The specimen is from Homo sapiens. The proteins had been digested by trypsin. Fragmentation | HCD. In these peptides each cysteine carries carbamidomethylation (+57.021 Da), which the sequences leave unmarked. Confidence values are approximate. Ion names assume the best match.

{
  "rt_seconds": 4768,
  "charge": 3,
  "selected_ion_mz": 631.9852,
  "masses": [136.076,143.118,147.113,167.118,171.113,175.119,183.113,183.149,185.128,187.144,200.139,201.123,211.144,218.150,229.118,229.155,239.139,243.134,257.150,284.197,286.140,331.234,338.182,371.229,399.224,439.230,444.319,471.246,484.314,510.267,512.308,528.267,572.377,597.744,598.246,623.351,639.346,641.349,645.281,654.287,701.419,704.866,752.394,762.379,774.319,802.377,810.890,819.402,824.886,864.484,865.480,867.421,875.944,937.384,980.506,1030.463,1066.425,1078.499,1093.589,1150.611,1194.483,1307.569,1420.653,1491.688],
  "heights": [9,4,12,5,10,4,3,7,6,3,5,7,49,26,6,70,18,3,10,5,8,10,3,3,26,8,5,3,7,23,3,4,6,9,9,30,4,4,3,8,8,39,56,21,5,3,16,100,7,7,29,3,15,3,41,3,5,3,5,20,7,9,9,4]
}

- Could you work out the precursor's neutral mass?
  (m/z − 1.00728) × 3 = 1892.934 Da.

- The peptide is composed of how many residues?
  A total of 15 residues.

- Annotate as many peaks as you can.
  147.113 y(1) +K
218.150 y(2) +A
331.234 y(3) +I
444.319 y(4) +L
572.377 y(5) +Q
701.419 y(6) +E
864.484 y(7) +Y
639.346 y(10)(2+) +RQE
704.866 y(11)(2+) +M
762.379 y(12)(2+) +D
819.402 y(13)(2+) +N
875.944 y(14)(2+) +L
257.150 b(2) +[Acetyl]-TL
1030.463 b(8)
200.139 y(2)-H2O
201.123 y(2)-NH3
810.890 y(13)-NH3(2+)
239.139 b(2)-H2O
229.155 a(2)
185.128 int IA
136.076 imm(Y)

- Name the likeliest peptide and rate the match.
  1. [Acetyl]-TLNDMRQEYEQLIAK - 0.99